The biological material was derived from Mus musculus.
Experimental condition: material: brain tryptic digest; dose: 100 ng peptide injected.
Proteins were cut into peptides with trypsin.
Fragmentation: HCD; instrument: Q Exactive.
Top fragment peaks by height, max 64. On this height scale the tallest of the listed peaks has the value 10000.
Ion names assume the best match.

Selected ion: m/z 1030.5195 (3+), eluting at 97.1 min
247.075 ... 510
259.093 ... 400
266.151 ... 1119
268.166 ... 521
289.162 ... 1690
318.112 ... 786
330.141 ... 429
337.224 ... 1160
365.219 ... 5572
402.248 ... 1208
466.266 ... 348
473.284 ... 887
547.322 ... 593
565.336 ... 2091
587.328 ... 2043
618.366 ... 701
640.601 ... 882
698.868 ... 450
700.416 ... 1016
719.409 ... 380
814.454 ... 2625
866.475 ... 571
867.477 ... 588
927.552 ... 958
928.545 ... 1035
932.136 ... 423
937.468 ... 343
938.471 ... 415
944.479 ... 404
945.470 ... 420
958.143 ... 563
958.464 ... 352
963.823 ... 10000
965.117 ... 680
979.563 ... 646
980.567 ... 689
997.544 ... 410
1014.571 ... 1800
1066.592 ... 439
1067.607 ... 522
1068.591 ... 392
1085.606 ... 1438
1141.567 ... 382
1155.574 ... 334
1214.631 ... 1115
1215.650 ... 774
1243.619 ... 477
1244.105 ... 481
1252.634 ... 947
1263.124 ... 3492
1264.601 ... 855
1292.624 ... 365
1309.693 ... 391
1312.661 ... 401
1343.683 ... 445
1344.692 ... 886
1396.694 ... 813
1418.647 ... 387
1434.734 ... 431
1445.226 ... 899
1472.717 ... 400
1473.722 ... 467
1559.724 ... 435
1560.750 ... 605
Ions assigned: 289.16 y2+ +NR | 402.25 y3+ +I | 473.28 y4+ +A | 587.33 y5+ +N | 700.42 y6+ +L | 814.45 y7+ +N | 927.55 y8+ +L | 1014.57 y9+ +S | 1085.61 y10+ +A | 1343.68 y12+ +EE | 1263.12 y24++ | 1312.66 y25++ +V | 1396.69 y27++ +PA | 1445.23 y28++ +P | 963.82 y28+++ | 466.27 b5+ | 565.34 b6+ +V | 719.41 b8+ +PG | 1066.59 b11+ +VTF | 997.54 y9-NH3+ | 1067.61 y10-H2O+ | 1068.59 y10-NH3+ | 547.32 b6-H2O+ | 259.09 internal EE | 266.15 internal PPA | 268.17 internal PAV | 330.14 internal SGGQ | 365.22 internal VPPA
Suggested sequence: TVPPAVPGVTFLSGGQSEEEASLNLNAINR with a sodium ion in place of a proton (+21.982 Da) (unlocalised) (prob. 90%)
Taxon: Mus musculus